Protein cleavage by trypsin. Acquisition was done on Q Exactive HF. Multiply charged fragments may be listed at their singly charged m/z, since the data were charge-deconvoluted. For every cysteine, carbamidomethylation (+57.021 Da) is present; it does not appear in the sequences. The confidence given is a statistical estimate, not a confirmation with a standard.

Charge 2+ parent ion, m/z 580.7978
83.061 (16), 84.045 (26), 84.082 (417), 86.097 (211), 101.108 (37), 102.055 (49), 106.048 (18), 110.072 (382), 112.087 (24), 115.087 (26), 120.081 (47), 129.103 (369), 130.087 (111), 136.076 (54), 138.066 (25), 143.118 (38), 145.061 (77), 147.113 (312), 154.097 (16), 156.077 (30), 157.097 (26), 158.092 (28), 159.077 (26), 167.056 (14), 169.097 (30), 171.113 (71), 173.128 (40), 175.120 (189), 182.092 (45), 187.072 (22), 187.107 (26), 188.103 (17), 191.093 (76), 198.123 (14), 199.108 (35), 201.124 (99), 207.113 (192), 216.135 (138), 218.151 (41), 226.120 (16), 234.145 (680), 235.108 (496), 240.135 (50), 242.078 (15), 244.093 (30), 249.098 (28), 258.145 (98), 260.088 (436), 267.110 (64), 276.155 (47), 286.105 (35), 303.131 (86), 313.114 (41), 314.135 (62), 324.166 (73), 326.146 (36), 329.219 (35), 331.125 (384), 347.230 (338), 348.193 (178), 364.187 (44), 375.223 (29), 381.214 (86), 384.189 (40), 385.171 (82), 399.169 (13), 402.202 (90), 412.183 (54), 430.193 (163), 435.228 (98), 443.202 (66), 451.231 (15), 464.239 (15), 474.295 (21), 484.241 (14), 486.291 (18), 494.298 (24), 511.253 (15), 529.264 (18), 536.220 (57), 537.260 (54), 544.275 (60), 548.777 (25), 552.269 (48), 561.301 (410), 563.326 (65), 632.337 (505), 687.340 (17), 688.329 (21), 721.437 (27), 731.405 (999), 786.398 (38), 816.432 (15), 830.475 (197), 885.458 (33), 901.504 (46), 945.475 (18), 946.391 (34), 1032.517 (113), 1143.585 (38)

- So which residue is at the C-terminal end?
  Arginine (R).

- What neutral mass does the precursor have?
  1159.581 Da. Working: subtract the proton mass 1.00728 from the m/z, then multiply by 2.

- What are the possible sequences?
  SGDAVVAPSTTR
Conf.: 0.99
Competing matches: n/a

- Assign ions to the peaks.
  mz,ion
175.120,y1
561.301,y5
632.337,y6
731.405,y7
830.475,y8
901.504,y9
145.061,b2
260.088,b3
331.125,b4
430.193,b5
529.264,b6
158.092,y1-NH3
544.275,y5-NH3
242.078,b3-H2O
313.114,b4-H2O
412.183,b5-H2O
511.253,b6-H2O
303.131,a4
402.202,a5
244.093,internal GDA
112.087,Imm-R-NH3

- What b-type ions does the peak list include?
  b2, b3, b4, b5 and b6.

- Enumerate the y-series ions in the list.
  y1, y5, y6, y7, y8 and y9.